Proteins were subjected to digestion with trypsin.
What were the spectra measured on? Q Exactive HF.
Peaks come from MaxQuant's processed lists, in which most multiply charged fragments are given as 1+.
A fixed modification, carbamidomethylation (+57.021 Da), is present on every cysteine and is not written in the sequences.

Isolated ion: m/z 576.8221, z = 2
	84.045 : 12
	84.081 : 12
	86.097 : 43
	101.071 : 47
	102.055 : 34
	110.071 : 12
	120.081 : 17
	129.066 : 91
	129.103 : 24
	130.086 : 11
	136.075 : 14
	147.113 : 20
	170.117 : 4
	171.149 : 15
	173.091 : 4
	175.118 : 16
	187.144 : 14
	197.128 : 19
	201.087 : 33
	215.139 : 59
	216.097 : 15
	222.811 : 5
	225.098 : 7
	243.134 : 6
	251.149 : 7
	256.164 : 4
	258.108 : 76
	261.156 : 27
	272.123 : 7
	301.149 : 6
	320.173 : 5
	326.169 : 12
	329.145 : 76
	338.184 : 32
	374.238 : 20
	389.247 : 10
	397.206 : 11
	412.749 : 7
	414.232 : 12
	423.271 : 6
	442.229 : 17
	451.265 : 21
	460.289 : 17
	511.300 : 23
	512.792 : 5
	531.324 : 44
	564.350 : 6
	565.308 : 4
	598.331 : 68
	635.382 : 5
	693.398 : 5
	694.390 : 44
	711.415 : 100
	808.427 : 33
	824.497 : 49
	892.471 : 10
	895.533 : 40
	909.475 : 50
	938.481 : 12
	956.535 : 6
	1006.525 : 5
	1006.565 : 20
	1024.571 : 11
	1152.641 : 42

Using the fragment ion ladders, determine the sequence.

Precursor (2+) at m/z 576.8221: neutral mass 1151.630 Da.

The y ladder begins at 19.018 (water plus a proton) and is read from the C-terminus:
y1 147.113: +128.095 = K
y2 261.156: +114.043 = N
y3 374.238: +113.082 = L/I
y4 511.300: +137.062 = H
y5 598.331: +87.031 = S
y6 711.415: +113.084 = L/I
y7 824.497: +113.082 = L/I
y8 895.533: +71.036 = A
y9 1024.571: +129.038 = E
Beyond the last y ion, up to the whole peptide (MH+): 128.07 = perhaps Q, or A + G (order unknown)

Beginning at a proton (1.007), read the b ions from the N-terminus:
b ion 129.066: +128.059 = perhaps Q, or A + G (order unknown)
b ion 258.108: +129.042 = E
b ion 329.145: +71.037 = A
b ion 442.229: +113.084 = L/I
b ion 1006.525: +564.296 = a gap that this step does not resolve
Whole peptide (MH+, less water) minus the last b ion: 128.10 = K

Sequence with mass gaps: [gap 128.059]EALLSHLNK. L is written for L/I.

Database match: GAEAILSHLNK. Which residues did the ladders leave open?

The gap of 128.059 is GA, calculated 128.059.
Its calculated mass is 1151.630 Da, and the precursor gives 1151.630.

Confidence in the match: almost certain, 99%
Assignments:
147.11 → y1
261.16 → y2
374.24 → y3
511.30 → y4
598.33 → y5
711.42 → y6
824.50 → y7
412.75 → y7 2+
895.53 → y8
1024.57 → y9
512.79 → y9 2+
129.07 → b2
258.11 → b3
329.15 → b4
442.23 → b5
1006.53 → b10
129.10 → y1-H2O
130.09 → y1-NH3
693.40 → y6-H2O
694.39 → y6-NH3
1006.57 → y9-H2O
101.07 → a2
301.15 → a4
414.23 → a5
1152.64 → precursor
173.09 → internal AE-CO
201.09 → internal AE
225.10 → internal SH
251.15 → internal HL
272.12 → internal AEA
320.17 → internal LSH-H2O
338.18 → internal LSH
451.27 → internal ILSH
84.05 → immonium E-H2O
84.08 → immonium K-NH3
86.10 → immonium L/I
102.06 → immonium E
110.07 → immonium H